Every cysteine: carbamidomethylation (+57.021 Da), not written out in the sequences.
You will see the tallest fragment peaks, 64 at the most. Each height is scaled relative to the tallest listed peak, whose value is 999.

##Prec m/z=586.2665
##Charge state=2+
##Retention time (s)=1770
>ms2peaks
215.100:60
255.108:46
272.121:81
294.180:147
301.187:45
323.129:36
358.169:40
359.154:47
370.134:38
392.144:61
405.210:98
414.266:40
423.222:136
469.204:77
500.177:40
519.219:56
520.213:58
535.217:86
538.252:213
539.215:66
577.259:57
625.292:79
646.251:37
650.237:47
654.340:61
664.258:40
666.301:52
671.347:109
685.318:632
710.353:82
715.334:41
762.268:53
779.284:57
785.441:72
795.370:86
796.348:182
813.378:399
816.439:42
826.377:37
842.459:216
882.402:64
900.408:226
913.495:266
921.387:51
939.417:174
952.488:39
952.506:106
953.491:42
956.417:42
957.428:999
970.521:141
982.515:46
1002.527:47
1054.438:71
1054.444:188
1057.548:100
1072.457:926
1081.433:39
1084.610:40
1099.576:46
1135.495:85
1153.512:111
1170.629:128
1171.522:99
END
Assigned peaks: 294.180 (y2), 423.222 (y3), 538.252 (y4), 685.318 (y5), 813.378 (y6), 900.408 (y7), 957.428 (y8), 1072.457 (y9), 215.100 (b2), 272.121 (b3), 359.154 (b4), 405.210 (y3-H2O), 795.370 (y6-H2O), 796.348 (y6-NH3), 882.402 (y7-H2O), 939.417 (y8-H2O), 1054.444 (y9-H2O), 469.204 (b5-H2O), 577.259 (parent-H2O++), 1171.522 (parent), 392.144 (int. FDE), 539.215 (int. FDEF)
Ranked matches:
1. VDGSQFDEFK (almost certain)
Modifications: none
Chemical formula: C52H74N12O19
Calculated mass: 1170.5193 Da
Error: -0.7 ppm
Intensity explained: 63%
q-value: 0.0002
From protein: Methylcrotonyl-CoA carboxylase carboxyl transferase subunit (CCNA_02252, A0A0H3CBL1)
Measured neutral mass: 1170.518 Da
Termini: one end was not made by the enzyme
Stretches of unproven order: F9-K10

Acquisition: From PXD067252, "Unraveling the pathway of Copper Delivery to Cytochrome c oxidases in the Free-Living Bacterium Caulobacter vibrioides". The sample is from Caulobacter vibrioides NA1000. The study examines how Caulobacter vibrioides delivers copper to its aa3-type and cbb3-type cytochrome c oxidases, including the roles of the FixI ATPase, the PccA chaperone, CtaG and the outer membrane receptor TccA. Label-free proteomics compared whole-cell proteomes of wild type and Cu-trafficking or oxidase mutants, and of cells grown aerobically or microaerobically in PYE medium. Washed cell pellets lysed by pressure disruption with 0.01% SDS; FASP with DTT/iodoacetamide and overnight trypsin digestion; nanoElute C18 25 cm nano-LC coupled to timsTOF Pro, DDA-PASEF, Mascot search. Sample details: strain: NA1000; material: whole cells. Enzymatic digestion was performed using trypsin. The instrument was timsTOF Pro.